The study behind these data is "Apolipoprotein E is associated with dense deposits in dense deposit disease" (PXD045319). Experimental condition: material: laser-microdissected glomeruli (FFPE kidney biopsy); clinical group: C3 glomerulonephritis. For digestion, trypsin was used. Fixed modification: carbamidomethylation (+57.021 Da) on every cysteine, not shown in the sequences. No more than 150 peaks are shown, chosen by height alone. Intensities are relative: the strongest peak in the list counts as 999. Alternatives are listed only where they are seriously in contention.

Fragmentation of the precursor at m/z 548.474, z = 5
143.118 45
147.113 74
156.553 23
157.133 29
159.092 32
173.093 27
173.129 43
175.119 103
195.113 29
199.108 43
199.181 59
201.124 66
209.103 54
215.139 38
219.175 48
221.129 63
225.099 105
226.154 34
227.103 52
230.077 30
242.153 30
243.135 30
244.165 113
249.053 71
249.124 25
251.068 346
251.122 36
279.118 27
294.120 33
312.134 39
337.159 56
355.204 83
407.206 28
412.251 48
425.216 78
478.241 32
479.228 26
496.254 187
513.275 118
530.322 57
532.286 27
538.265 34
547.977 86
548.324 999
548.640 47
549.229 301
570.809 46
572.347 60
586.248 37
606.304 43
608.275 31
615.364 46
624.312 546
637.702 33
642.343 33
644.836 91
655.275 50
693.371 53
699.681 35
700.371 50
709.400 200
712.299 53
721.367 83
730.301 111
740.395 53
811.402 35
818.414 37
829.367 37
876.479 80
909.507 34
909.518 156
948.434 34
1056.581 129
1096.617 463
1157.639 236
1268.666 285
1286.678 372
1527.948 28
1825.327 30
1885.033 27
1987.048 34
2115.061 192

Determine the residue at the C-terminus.
Lysine, written K.

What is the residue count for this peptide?
Peptide length = 25 residues.

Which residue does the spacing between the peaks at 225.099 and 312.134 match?
Between the peaks lies a gap of 87.035, matching serine (S), for which the residue mass is 87.032.

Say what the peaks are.
147.113 y1, 244.165 y2, 572.347 y5, 709.400 y6, 355.204 y6 2+, 909.518 y8, 1056.581 y9, 1157.639 y10, 1286.678 y11, 693.371 y12 2+, 2115.061 y19, 225.099 b2, 312.134 b3, 425.216 b4, 496.254 b5, 624.312 b6, 721.367 b7, 818.414 b8, 226.154 y2-H2O, 242.153 y4-H2O 2+, 570.809 y10-NH3 2+, 1268.666 y11-H2O, 294.120 b3-H2O, 407.206 b4-H2O, 478.241 b5-H2O, 606.304 b6-H2O, 173.129 SL-CO internal, 195.113 PP internal, 199.108 PE-CO internal, 201.124 SL internal, 209.103 HA internal, 221.129 TF-CO internal, 227.103 PE internal, 249.124 TF internal

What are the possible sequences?
SHSLAQPPEFDSGVETFSIHAEKPK
Conf.: 99%

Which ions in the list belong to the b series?
b2, b3, b4, b5, b6, b7 and b8.

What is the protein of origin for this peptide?
Tight junction protein 1 (TJP1, Q07157), residues 1577 to 1601.